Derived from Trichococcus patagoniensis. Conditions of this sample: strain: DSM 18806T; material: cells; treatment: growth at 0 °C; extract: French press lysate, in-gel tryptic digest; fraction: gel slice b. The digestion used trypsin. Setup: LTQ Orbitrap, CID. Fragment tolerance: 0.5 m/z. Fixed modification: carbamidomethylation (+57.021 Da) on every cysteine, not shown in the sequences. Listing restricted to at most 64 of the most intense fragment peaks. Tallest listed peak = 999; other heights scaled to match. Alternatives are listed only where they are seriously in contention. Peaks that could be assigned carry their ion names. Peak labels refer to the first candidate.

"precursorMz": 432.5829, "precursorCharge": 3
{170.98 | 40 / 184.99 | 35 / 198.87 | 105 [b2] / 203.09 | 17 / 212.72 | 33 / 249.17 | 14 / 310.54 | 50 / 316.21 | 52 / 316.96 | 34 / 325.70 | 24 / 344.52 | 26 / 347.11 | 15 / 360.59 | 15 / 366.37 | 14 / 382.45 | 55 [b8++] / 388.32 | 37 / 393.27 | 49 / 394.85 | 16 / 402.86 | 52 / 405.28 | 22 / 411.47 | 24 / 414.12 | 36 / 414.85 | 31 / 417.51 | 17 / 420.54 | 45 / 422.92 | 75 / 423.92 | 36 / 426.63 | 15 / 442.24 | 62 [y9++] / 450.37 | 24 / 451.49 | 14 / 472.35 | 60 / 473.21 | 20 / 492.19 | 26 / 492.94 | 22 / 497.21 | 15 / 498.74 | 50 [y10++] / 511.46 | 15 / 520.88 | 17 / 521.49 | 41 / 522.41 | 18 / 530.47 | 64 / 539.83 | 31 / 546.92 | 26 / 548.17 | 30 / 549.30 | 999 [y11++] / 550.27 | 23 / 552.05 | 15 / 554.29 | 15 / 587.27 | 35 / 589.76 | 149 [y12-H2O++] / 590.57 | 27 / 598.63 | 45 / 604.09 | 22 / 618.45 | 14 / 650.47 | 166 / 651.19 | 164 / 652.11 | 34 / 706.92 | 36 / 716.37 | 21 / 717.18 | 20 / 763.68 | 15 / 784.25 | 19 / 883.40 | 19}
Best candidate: VVTIVGHGADTVK
Reliability: 99%
Mods: none
Chemical formula: C57H98N16O18
Calculated monoisotopic mass: 1294.7245 Da
Precursor error: +1.8 ppm
Matched intensity: 42%